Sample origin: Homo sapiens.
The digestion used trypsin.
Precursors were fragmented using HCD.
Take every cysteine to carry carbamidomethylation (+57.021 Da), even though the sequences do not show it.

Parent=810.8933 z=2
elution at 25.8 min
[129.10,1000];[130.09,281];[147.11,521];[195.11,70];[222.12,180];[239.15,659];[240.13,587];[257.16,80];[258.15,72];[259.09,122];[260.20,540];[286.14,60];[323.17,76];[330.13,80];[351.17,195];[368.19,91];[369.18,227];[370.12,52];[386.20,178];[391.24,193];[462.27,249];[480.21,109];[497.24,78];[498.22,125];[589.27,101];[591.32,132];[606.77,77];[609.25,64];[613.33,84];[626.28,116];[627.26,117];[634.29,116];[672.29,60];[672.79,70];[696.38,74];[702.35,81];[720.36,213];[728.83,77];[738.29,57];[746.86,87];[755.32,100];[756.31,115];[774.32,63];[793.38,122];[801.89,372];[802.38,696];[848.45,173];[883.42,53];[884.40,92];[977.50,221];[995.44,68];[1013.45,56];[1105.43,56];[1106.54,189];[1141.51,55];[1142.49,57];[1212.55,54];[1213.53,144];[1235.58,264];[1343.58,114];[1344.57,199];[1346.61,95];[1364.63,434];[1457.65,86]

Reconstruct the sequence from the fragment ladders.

The neutral mass is 1619.772 Da for the 2+ precursor at m/z 810.8933.

y ladder, starting at 19.018 for water plus a proton, read from the C-terminus:
y1 147.11: +128.09 = K
y2 260.20: +113.09 = L/I
y3 391.24: +131.04 = M
y4 462.27: +71.03 = A
y5 591.32: +129.05 = E
y6 720.36: +129.04 = E
y7 848.45: +128.09 = K
y8 977.50: +129.05 = E
y9 1106.54: +129.04 = E
y10 1235.58: +129.04 = E
y11 1364.63: +129.05 = E
Spacing between the final y ion and MH+: 256.15 = perhaps K + Q (order unknown)

b ions, from the N-terminus, starting at a proton (1.007):
b2 257.16: +256.15 = perhaps K + Q (order unknown)
b3 386.20: +129.04 = E

So far the sequence reads [256.15 Da]EEEEKEEAMLK, with masses in place of the unread parts. L = Leu or Ile.

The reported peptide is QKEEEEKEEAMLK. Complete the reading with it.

Gap 256.15 -> QK (256.154)
The peptide's calculated mass is 1619.771 Da.

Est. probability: 0.99
Labelled peaks: 129.10 is y1-H2O | 130.09 is y1-NH3 | 147.11 is y1 | 239.15 is b2-H2O | 240.13 is b2-NH3 | 257.16 is b2 | 258.15 is internal-KE | 259.09 is internal-EE | 260.20 is y2 | 330.13 is internal-EEA | 368.19 is b3-H2O | 369.18 is b3-NH3 | 386.20 is b3 | 391.24 is y3 | 462.27 is y4 | 497.24 is b4-H2O | 498.22 is b4-NH3 | 591.32 is y5 | 606.77 is b10-H2O^2 | 626.28 is b5-H2O | 627.26 is b5-NH3 | 672.29 is b11-H2O^2 | 672.79 is b11-H2O^2 iso1 | 702.35 is y6-H2O | 720.36 is y6 | 728.83 is b12-H2O^2 | 746.86 is y12^2 | 755.32 is b6-H2O | 756.31 is b6-NH3 | 801.89 is prec-H2O^2 | 802.38 is prec-NH3^2 | 848.45 is y7 | 883.42 is b7-H2O | 884.40 is b7-NH3 | 977.50 is y8 | 1013.45 is b8-NH3 | 1106.54 is y9 | 1142.49 is b9-NH3 | 1212.55 is b10-H2O | 1213.53 is b10-NH3 | 1235.58 is y10 | 1343.58 is b11-H2O | 1344.57 is b11-NH3 | 1346.61 is y11-H2O | 1364.63 is y11 | 1457.65 is b12-NH3